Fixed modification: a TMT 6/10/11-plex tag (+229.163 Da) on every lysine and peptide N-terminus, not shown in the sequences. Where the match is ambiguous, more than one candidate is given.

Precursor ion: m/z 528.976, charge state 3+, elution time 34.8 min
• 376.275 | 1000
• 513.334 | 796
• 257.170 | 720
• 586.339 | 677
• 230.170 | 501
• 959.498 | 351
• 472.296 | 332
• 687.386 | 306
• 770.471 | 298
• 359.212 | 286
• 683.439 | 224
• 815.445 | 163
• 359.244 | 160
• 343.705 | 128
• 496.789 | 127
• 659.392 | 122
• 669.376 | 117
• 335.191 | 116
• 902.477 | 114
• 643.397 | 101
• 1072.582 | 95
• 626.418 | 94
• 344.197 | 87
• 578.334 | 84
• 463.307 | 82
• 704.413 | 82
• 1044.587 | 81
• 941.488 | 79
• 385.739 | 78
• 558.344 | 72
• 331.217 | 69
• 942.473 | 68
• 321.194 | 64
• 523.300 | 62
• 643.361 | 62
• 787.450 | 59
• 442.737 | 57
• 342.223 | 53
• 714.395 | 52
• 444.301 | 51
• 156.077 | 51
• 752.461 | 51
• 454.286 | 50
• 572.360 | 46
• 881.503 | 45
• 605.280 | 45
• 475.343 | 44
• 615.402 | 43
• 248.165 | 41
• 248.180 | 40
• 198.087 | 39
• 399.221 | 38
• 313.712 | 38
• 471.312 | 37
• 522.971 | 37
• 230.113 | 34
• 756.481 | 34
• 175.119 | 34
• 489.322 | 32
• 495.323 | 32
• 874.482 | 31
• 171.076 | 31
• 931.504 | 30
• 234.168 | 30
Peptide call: ELNTQSGLHK
Reliability: very high, 99%
Monoisotopic mass: 1583.9037 Da | Explained intensity: 80% | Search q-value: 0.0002 | Protein match: Short stop, isoform H (shot, A1Z9J3) | Observed mass: 1583.906 Da | Order not fixed by the main ion series: none
Explained peaks:
- 230.113: int. TQ
- 230.170: cleaved tag
- 257.170: y2²⁺
- 313.712: y3²⁺
- 331.217: a1
- 342.223: y4²⁺
- 359.212: b1
- 376.275: y1
- 385.739: y5²⁺
- 444.301: a2
- 454.286: b2-H2O
- 472.296: b2
- 495.323: y2-H2O
- 513.334: y2
- 522.971: precursor-H2O³⁺
- 523.300: precursor-NH3³⁺
- 558.344: a3
- 586.339: b3
- 626.418: y3
- 659.392: a4
- 669.376: b4-H2O
- 683.439: y4
- 687.386: b4
- 752.461: y5-H2O
- 770.471: y5
- 787.450: a5
- 815.445: b5
- 874.482: a6
- 881.503: y6-NH3
- 902.477: b6
- 931.504: a7
- 941.488: b7-H2O
- 942.473: b7-NH3
- 959.498: b7
- 1044.587: a8
- 1072.582: b8

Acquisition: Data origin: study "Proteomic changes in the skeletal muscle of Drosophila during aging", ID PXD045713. The sample was prepared from Drosophila melanogaster. Sample conditions: run type: fraction series; strain: w1118; material: thorax (skeletal muscle), male; mixed conditions: age 1 week and 8 weeks; fraction: 1. The digestion used trypsin. Mass spectrometer: Orbitrap Fusion. Fragmentation method: HCD.